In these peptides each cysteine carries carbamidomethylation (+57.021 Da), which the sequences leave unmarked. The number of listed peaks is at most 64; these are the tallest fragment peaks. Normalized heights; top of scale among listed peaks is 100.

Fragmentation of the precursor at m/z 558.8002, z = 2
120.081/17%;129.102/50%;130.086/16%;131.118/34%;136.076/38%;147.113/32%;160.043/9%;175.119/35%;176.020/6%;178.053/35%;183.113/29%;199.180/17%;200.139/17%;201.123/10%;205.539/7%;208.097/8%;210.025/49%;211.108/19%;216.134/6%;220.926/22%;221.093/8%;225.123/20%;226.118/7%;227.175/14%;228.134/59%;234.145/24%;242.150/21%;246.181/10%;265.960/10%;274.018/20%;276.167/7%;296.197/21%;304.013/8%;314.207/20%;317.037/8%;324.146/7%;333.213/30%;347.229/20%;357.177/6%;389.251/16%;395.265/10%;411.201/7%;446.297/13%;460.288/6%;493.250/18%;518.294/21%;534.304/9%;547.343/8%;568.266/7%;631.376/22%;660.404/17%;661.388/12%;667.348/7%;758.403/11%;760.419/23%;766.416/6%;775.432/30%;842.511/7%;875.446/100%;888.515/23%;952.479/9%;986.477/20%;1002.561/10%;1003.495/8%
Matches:
1) LQDELELTR - 0.99
Modifications: none
Elemental formula: C47H81N13O18
Protein: Centrosome-associated protein CEP250 (CEP250, Q9BV73)
Protein positions: 2211-2219
Organism: Homo sapiens
Ions assigned:
120.081/17% = unassigned;129.102/50% = unassigned;130.086/16% = unassigned;131.118/34% = unassigned;136.076/38% = unassigned;147.113/32% = unassigned;160.043/9% = unassigned;175.119/35% = y1+;176.020/6% = unassigned;178.053/35% = unassigned;183.113/29% = unassigned;199.180/17% = unassigned;200.139/17% = unassigned;201.123/10% = unassigned;205.539/7% = unassigned;208.097/8% = unassigned;210.025/49% = unassigned;211.108/19% = unassigned;216.134/6% = unassigned;220.926/22% = unassigned;221.093/8% = unassigned;225.123/20% = b2-NH3+;226.118/7% = unassigned;227.175/14% = unassigned;228.134/59% = unassigned;234.145/24% = unassigned;242.150/21% = b2+;246.181/10% = unassigned;265.960/10% = unassigned;274.018/20% = unassigned;276.167/7% = y2+;296.197/21% = unassigned;304.013/8% = unassigned;314.207/20% = unassigned;317.037/8% = unassigned;324.146/7% = unassigned;333.213/30% = unassigned;347.229/20% = unassigned;357.177/6% = b3+;389.251/16% = y3+;395.265/10% = unassigned;411.201/7% = unassigned;446.297/13% = unassigned;460.288/6% = unassigned;493.250/18% = y8-H2O++;518.294/21% = y4+;534.304/9% = unassigned;547.343/8% = unassigned;568.266/7% = unassigned;631.376/22% = y5+;660.404/17% = unassigned;661.388/12% = unassigned;667.348/7% = unassigned;758.403/11% = unassigned;760.419/23% = y6+;766.416/6% = unassigned;775.432/30% = unassigned;842.511/7% = unassigned;875.446/100% = y7+;888.515/23% = unassigned;952.479/9% = unassigned;986.477/20% = y8-NH3+;1002.561/10% = unassigned;1003.495/8% = y8+
Another precursor seems to contribute: LNLNNTVLSK [z=2] - y1+ 147.113, b2+ 228.134, y2+ 234.145, y3+ 347.229, y4+ 446.297, y5+ 547.343, y6+ 661.388, y7+ 775.432, y8+ 888.515, y9+ 1002.561

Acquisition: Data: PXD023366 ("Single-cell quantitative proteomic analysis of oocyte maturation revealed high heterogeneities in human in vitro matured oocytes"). This sample is of Homo sapiens origin. Single-cell label-free proteomics compared human oocytes at the germinal vesicle (immature) stage with metaphase II oocytes matured in vitro or in vivo, to describe protein changes during maturation and heterogeneity of in vitro matured oocytes. Several oocytes were often taken from the same donor. Sample details: material: oocyte (single cell); time: germinal vesicle stage; treatment: none (immature). The peptides come from proteins digested with trypsin. The instrument in this experiment was Q Exactive HF; ions were fragmented by HCD.